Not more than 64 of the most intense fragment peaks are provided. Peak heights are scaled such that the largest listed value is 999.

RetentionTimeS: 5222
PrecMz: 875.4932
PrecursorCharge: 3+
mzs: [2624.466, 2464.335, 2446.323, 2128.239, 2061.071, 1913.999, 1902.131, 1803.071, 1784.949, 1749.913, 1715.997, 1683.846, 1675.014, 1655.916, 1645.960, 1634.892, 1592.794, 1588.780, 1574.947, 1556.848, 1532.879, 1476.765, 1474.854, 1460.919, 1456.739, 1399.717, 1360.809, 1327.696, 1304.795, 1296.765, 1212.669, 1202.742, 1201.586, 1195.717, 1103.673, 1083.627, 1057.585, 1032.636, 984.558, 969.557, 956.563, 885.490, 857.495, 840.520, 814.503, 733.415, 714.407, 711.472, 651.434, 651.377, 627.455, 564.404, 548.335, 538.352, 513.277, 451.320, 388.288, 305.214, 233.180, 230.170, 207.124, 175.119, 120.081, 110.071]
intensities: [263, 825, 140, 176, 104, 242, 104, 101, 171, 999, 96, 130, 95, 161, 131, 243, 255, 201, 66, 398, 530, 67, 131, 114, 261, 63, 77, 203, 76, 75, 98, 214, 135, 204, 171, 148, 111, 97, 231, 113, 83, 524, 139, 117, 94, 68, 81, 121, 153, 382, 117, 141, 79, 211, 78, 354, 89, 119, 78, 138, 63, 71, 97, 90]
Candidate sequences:
- (+304.21)-TLK(+304.21)EDTMEVEEFLK(+304.21) (prob. 99%)
Mods: a TMTpro tag on the N-terminus, a TMTpro tag on K3 and a TMTpro tag on K14; Theoretical neutral mass: 2623.4600 Da; Mass error: -0.9 ppm; Share of listed intensity explained: 24%; Bonds covered: 9 of 13; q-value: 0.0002
Peak identities:
1556.848  b8
451.320  y1
2624.466  p
1913.999  b11
1195.717  b5
1784.949  b10
1655.916  b9
564.404  y2
711.472  y3
305.214  cleaved tag
840.520  y4
969.557  y5
2061.071  b12
120.081  imm F
714.407  b7++
1296.765  b6
Probably mixed in: (+304.21)-AFGAPHVVEDEIDQYLSK(+304.21), charge 3, m/z 876.14; its peaks: y2 538.352, b4 651.377, y3 651.434, y4 814.503, b6 885.490, b7 984.558, y6 1057.585, b8 1083.627, b9 1212.669, b10 1327.696, b11 1456.739

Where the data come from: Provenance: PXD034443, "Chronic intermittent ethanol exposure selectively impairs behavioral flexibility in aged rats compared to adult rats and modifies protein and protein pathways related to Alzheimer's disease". organism=Rattus norvegicus. Recorded for this sample: material: hippocampus; time: aged (70 weeks old at start); tmt mix: ethanol gavage and water gavage rats; fraction: 23. The proteins were cleaved with trypsin. Mass spectrometer: Q Exactive HF.